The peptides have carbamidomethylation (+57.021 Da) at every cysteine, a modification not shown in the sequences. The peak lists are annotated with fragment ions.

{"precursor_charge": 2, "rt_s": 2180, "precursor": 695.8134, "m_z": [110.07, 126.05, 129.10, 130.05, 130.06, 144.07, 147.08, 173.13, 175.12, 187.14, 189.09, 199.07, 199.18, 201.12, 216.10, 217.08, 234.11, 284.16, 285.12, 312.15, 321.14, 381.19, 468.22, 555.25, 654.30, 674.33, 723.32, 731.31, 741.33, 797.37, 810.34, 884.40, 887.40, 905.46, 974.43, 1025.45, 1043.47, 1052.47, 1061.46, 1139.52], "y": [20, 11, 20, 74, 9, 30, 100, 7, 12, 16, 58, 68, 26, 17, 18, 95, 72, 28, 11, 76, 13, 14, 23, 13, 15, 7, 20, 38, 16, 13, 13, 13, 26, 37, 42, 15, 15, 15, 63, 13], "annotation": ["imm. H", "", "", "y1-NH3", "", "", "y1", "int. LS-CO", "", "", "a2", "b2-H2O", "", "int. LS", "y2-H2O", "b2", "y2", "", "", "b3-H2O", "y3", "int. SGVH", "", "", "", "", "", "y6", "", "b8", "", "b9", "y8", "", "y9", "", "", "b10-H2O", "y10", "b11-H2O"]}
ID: DTLSSGVHSWSSQ
Confidence: 0.99
Next best: n/a
Modifications: none; Chemical formula: C58H87N17O23; Calculated monoisotopic mass: 1389.6161 Da; Measured neutral mass: 1389.612 Da; Residues the ladder does not order: D1-T2, G6-V7

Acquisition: organism=Homo sapiens. MS2 fragmentation method: HCD.